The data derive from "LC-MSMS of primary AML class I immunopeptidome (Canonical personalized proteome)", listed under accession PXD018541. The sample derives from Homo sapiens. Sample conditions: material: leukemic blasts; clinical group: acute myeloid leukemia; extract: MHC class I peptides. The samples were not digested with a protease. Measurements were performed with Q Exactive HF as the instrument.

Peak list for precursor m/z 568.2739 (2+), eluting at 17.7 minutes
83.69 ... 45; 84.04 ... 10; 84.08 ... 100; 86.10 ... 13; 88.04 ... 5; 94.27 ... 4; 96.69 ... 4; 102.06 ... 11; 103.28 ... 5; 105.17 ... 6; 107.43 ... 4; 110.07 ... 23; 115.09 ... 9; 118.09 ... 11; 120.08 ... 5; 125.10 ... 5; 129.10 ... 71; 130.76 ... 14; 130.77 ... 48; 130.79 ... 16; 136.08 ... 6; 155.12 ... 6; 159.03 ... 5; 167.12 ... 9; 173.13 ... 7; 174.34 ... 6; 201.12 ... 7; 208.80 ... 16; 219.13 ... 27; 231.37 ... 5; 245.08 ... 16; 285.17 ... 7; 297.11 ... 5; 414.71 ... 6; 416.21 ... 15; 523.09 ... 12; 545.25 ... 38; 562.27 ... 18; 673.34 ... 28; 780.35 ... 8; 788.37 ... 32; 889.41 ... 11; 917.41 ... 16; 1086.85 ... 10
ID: RQMEKDETV (confidence 0.99)
Modified residues: none
Molecular formula: C45H78N14O18S
Share of listed intensity explained: 42%
Cleavages seen: 7 of 8
Protein match: F-actin-capping protein subunit beta (CAPZB, P47756)
Protein positions: 195-203
Taxon: Homo sapiens
Marked peaks: {"84.04": "imm. E-H2O", "84.08": "imm. K-NH3", "88.04": "imm. D", "102.06": "imm. E", "118.09": "y1", "201.12": "y2-H2O", "219.13": "y2", "285.17": "b2", "416.21": "b3", "545.25": "b4", "673.34": "b5", "788.37": "b6", "917.41": "b7"}